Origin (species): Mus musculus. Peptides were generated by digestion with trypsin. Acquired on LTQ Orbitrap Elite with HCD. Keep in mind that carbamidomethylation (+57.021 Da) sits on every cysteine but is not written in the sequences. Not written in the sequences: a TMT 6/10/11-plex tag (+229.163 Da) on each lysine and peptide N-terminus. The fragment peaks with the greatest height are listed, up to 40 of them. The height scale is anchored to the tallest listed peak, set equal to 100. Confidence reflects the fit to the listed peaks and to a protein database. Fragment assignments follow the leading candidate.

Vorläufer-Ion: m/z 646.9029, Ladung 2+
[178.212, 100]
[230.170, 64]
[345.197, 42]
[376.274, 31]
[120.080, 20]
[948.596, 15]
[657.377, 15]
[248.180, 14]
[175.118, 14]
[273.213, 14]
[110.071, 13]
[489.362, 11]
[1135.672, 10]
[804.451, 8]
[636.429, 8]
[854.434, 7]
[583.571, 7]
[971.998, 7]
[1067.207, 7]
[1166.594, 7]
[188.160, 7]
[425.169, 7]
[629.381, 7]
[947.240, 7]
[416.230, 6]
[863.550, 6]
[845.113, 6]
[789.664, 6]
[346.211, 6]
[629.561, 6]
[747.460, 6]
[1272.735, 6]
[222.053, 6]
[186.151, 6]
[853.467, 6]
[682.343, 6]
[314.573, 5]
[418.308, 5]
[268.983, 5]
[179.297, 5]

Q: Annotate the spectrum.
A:
  230.170 intact tag
  345.197 b1
  376.274 y1
  120.080 Imm-F
  948.596 y6
  657.377 b4
  489.362 y2
  804.451 b5
  636.429 y3
  629.381 a4
  416.230 b2

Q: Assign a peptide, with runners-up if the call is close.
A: DAQLFIK, fairly high

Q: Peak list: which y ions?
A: y1, y2, y3 and y6.